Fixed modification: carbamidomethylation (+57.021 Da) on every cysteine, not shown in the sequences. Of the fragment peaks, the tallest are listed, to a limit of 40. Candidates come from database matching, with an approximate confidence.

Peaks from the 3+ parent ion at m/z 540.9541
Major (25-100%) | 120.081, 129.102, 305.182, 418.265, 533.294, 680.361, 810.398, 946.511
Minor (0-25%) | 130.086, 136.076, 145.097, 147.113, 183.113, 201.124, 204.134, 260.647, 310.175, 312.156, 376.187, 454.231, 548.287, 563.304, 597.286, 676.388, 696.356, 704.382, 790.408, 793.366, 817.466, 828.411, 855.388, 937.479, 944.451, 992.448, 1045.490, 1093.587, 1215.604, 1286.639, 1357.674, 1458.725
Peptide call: EN(+0.98)IKEVNIFDITGK, very likely, 95%
PTMs: deamidation on N2
Chemical formula: C72H117N17O25
Monoisotopic mass: 1619.8407 Da
Precursor mass error: -0.1 ppm
Cleavages seen: 7 of 13
Taxon: Flavobacterium johnsoniae
Residues whose order the peaks leave open: E1-N7
Assigned peaks:
  120.081 imm F
  129.102 y1-H2O
  130.086 y1-NH3
  147.113 y1
  201.124 y4-NH3++
  204.134 y2
  305.182 y3
  376.187 int. IFD
  418.265 y4
  533.294 y5
  597.286 b5-H2O
  680.361 y6
  696.356 b6-H2O
  810.398 b7-H2O
  828.411 b7

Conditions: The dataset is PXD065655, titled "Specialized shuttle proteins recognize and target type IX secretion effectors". Sample: Flavobacterium johnsoniae. Recorded for this sample: strain: CJ1827 (streptomycin-resistant derivative of ATCC 17061); material: cell lysate; medium: Casitone Yeast Extract (CYE); extract: anti-GFP co-immunoprecipitation after DSSO cross-linking. Protein digestion was performed with trypsin. Acquisition instrument: Q Exactive Plus. Where isotope peaks gave a fragment's charge, it was converted to its singly charged m/z.